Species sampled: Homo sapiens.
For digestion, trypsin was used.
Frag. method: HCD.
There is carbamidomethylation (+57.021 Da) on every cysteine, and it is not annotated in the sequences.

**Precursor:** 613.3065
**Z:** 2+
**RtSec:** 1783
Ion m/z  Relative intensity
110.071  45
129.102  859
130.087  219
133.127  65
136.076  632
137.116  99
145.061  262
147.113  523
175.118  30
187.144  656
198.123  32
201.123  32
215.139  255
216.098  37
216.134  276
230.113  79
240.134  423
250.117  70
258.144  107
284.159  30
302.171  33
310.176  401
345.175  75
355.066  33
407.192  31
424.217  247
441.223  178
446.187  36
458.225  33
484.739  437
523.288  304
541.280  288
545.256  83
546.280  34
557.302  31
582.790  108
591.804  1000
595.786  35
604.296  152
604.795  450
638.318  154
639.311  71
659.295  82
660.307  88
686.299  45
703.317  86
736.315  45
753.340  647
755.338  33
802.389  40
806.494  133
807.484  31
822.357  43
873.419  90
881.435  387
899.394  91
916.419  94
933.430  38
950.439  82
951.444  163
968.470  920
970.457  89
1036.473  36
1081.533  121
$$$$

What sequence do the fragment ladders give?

The neutral mass is 1224.598 Da for the 2+ precursor at m/z 613.3065.

y series (read from the C-terminus; start 19.018, water plus a proton):
y1 147.113: +128.095 = K
y2 310.176: +163.063 = Y
y3 424.217: +114.041 = N
y4 523.288: +99.071 = V
y5 638.318: +115.030 = D
y6 753.340: +115.022 = D
y7 881.435: +128.095 = K
y8 968.470: +87.035 = S
Final y -> MH+: 257.14 = tentatively A + W, or E + K, or R + T, order unknown

b ions read from the N-terminal end; the starting point is a proton (1.007):
b(n) 145.061: +144.054 = tentatively G + S, order unknown
b(n) 258.144: +113.083 = L/I
b(n) 345.175: +87.031 = S
b(n) 703.317: +358.142 = a stretch of undetermined residues
b(n) 802.389: +99.072 = V
Last b -> MH+ - H2O (whole peptide): 405.21 = a stretch of undetermined residues

Together the steps give {144.054}LSKDDVNYK, with each open stretch written as its mass. Mass does not tell L from I, so L stands for either.

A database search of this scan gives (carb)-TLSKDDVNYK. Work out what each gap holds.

144.054: (carb)-T, 144.053 by calculation
Its calculated mass is 1224.599 Da, and the precursor gives 1224.598.

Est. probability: 99%
Assignments:
mz,ion
129.10,y1-H2O
130.09,y1-NH3
136.08,imm Y
145.06,b1
147.11,y1
198.12,int. SK-H2O
201.12,int. LS
216.13,int. SK
240.13,b2-H2O
258.14,b2
310.18,y2
345.18,b3
407.19,y3-NH3
424.22,y3
441.22,y7++
446.19,int. SKDD
458.23,int. KDDV
484.74,y8++
523.29,y4
541.28,y9++
604.30,p-H2O++
604.80,p-NH3++
638.32,y5
686.30,b6-NH3
703.32,b6
736.32,y6-NH3
753.34,y6
802.39,b7
881.44,y7
951.44,y8-NH3
968.47,y8